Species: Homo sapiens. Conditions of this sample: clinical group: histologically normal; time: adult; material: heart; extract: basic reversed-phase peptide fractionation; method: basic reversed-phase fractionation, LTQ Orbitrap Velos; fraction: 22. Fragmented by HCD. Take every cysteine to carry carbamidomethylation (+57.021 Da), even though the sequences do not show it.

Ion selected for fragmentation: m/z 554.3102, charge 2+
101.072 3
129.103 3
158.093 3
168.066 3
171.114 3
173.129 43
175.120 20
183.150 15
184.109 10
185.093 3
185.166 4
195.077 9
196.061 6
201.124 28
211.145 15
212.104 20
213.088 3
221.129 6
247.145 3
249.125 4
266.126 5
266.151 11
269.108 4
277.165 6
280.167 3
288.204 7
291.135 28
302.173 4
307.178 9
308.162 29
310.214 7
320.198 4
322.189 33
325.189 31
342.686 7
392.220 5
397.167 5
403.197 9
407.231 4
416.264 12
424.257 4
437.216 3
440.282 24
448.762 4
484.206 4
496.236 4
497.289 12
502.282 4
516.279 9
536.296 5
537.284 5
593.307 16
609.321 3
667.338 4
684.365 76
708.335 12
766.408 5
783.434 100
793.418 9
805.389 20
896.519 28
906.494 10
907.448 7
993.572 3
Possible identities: {"NPLVMHQLR": 0.99}
Mods: none; Error: +3.6 ppm; Bonds covered: 8 of 8; Order not shown by the fragments: none
Assigned peaks: y1 = 175.120, y2 = 288.204, y3 = 416.264, y4(2+) = 277.165, y5 = 684.365, y5(2+) = 342.686, y6 = 783.434, y6(2+) = 392.220, y7 = 896.519, y7(2+) = 448.762, y8 = 993.572, y8(2+) = 497.289, b2 = 212.104, b3 = 325.189, b4 = 424.257, y1-NH3 = 158.093, y4-NH3 = 536.296, y5-NH3 = 667.338, y6-NH3 = 766.408, b2-NH3 = 195.077, b3-H2O = 307.178, b3-NH3 = 308.162, b4-NH3 = 407.231, b5-H2O = 537.284, a2 = 184.109, internal-PL-CO = 183.150, internal-PL = 211.145, internal-HQ = 266.126, internal-MH = 269.108, internal-PLV = 310.214, internal-MHQ = 397.167, internal-VMHQ = 496.236, Q immonium = 101.072